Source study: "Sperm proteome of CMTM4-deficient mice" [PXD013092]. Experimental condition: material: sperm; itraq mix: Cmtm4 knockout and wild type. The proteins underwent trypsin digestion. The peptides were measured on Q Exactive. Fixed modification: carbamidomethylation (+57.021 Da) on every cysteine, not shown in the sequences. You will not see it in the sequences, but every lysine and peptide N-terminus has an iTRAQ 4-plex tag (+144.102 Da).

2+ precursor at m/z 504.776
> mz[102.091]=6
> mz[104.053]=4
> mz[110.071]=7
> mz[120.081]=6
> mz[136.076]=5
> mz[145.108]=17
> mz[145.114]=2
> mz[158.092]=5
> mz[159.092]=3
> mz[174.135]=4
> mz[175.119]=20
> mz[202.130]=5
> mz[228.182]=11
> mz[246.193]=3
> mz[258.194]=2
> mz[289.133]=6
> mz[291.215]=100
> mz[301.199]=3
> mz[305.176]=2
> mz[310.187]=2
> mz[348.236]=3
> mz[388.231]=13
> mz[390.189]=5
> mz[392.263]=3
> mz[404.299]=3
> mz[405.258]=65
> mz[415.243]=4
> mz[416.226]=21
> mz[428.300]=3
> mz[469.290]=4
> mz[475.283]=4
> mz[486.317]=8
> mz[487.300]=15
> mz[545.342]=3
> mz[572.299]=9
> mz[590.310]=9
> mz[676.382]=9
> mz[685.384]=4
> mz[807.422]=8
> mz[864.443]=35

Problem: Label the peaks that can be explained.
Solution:
| m/z | ion |
|---|---|
| 104.053 | immonium M |
| 145.108 | whole tag |
| 158.092 | y1-NH3 |
| 174.135 | a1 |
| 175.119 | y1 |
| 202.130 | b1 |
| 289.133 | y2-NH3 |
| 305.176 | a2 |
| 310.187 | y5 2+ |
| 390.189 | b3 |
| 572.299 | b5-H2O |
| 590.310 | b5 |
| 676.382 | y6 |
| 685.384 | b6-H2O |
| 807.422 | y7 |

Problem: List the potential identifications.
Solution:
1) GMGLSLMR (secure)

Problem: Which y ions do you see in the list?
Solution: y1, y5, y6 and y7.

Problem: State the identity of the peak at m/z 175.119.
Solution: m/z 175.119 is labelled y1, which refers to the last residue (R), charge 1+.

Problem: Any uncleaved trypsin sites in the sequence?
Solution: None were missed.

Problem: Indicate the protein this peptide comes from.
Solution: Fatty acid synthase (Fasn, P19096), residues 505 to 512.